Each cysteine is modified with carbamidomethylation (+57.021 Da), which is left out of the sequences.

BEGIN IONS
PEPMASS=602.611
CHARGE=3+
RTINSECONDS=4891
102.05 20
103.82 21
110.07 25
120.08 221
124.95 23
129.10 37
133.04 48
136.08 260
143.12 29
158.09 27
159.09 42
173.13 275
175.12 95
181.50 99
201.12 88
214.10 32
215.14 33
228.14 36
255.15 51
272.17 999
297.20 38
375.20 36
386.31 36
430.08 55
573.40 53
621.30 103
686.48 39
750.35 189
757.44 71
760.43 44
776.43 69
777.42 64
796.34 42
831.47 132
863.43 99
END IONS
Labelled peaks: y(1) (175.12); y(2) (272.17); y(5) (621.30); y(6) (750.35); y(7) (863.43); b(2) (201.12); y(1)-NH3 (158.09); y(2)-NH3 (255.15); a(2) (173.13); imm(E) (102.05); imm(F) (120.08); imm(C(cam)) (133.04); imm(Y) (136.08)
Interpretation: TVSGAGYCFLEYADPR
Confidence in the match: highly likely
Formula: C80H116N20O26S
Matched intensity: 70%
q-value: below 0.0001
From protein: RNA recognition motif-containing protein (TGME49_217540, A0A125YG07)
Residues: 49-64
Precursor neutral mass: 1804.811 Da
Order not fixed by the main ion series: T1-V2, S3-F9, Y12-D14

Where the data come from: The sample under study is from Toxoplasma gondii ME49. Recorded for this sample: strain: ME49; extract: in-gel tryptic digest. Digestion protease: trypsin. Measured on Orbitrap Eclipse.